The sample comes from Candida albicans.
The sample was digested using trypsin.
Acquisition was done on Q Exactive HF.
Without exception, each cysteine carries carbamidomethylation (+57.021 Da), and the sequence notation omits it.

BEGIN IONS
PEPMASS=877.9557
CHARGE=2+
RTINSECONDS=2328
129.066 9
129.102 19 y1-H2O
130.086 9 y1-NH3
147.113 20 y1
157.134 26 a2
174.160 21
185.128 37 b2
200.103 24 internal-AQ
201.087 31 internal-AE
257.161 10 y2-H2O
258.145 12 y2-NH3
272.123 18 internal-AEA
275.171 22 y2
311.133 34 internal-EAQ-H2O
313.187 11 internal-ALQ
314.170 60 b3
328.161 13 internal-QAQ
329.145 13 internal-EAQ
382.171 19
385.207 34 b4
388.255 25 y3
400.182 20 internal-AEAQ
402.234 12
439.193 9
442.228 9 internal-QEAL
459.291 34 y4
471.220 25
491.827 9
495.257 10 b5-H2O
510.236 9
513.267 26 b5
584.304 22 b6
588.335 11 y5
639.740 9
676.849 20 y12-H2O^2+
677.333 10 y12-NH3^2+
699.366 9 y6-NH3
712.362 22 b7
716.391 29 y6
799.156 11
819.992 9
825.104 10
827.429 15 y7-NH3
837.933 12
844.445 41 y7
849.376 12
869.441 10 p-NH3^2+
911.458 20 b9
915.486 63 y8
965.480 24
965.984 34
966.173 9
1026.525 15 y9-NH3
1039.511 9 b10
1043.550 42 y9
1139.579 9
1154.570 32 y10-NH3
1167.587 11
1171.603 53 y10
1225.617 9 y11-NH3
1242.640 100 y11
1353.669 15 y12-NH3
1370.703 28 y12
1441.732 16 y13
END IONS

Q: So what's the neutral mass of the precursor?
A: 1753.897 Da [(m/z − 1.00728) × 2].

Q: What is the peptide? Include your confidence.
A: IAEAQAQQAQQEALQK, probability 0.99